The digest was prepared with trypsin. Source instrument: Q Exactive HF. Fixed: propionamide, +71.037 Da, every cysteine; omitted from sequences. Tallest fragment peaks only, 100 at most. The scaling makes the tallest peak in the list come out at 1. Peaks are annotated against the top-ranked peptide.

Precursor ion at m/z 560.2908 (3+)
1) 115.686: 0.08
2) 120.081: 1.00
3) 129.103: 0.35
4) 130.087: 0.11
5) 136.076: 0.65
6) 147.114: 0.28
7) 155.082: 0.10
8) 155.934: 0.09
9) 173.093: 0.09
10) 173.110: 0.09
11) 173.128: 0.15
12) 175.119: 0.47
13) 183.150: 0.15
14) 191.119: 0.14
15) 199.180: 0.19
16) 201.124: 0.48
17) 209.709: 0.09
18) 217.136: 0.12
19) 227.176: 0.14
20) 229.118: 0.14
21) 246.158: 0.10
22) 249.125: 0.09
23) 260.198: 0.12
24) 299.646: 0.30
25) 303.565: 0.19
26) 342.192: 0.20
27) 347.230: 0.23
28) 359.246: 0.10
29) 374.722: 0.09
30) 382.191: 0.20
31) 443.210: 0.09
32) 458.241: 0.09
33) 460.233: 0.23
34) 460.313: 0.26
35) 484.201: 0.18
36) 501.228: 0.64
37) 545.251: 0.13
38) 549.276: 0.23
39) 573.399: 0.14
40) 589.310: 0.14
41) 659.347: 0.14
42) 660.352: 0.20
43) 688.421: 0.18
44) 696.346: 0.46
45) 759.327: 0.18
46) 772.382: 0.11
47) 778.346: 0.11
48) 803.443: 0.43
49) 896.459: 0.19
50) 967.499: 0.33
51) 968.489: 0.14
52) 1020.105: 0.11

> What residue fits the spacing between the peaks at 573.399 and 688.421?
The two peaks differ by 115.022; this matches aspartate (D), residue mass 115.027.

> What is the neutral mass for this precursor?
1677.851 Da, which is the difference m/z − 1.00728 multiplied by 3.

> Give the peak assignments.
y1-18: 129.103
y1-17: 130.087
imm. Y: 136.076
y1: 147.114
a2: 217.136
y2: 260.198
y3: 347.230
b3: 382.191
y4: 460.313
b4: 545.251
y5: 573.399
y6: 688.421
b6-18: 759.327
y7: 803.443

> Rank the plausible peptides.
MLHYMTVDDLLSLK
Confidence: 99%
Other candidates: none close

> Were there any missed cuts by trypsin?
No missed sites.

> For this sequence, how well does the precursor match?
The expected m/z is 560.2896, making the error +2.1 ppm.

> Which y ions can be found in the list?
y1, y2, y3, y4, y5, y6 and y7.